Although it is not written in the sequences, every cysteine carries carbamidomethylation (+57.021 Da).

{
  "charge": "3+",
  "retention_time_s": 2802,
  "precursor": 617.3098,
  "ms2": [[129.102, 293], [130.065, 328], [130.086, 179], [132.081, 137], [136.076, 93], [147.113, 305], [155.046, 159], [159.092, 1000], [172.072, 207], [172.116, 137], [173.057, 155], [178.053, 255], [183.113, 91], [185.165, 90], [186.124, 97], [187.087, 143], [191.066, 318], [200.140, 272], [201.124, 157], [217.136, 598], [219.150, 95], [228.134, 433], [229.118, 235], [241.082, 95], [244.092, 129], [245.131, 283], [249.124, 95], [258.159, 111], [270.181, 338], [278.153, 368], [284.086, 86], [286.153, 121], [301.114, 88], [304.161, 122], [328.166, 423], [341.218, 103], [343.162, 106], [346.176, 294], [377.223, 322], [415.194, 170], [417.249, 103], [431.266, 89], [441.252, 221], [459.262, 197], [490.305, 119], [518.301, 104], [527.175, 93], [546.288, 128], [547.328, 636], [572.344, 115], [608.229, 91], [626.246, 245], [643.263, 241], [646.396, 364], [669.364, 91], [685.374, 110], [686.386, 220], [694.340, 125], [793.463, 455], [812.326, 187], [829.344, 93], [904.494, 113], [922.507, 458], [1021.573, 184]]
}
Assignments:
* 147.11 = y1
* 278.15 = y2
* 377.22 = y3
* 490.31 = y4
* 547.33 = y5
* 646.40 = y6
* 793.46 = y7
* 922.51 = y8
* 1021.57 = y9
* 172.07 = b2
* 301.11 = b3
* 643.26 = b6
* 829.34 = b7
* 129.10 = y1-H2O
* 130.09 = y1-NH3
* 904.49 = y8-H2O
* 155.05 = b2-NH3
* 284.09 = b3-NH3
* 527.18 = b5-NH3
* 626.25 = b6-NH3
* 812.33 = b7-NH3
* 201.12 = internal VE-CO
* 229.12 = internal VE
* 244.09 = internal NE
* 258.16 = internal VW-CO
* 270.18 = internal VGL
* 286.15 = internal VW
* 343.16 = internal ENV
* 415.19 = internal WVE
* 417.25 = internal FVGL
* 159.09 = W immonium
Leading candidate: GNEENVWVEFVGLVMK, 99%
PTMs: none | Molecular formula: C84H128N20O25S | Precursor error: -0.2 ppm | Measured neutral mass: 1848.908 Da | Stretches of unproven order: G1-N2, E4-V6

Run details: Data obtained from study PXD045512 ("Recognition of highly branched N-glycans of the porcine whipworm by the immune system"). The biological source of the sample is Trichuris suis. Cleavage enzyme: trypsin. The peptides were measured on Q Exactive.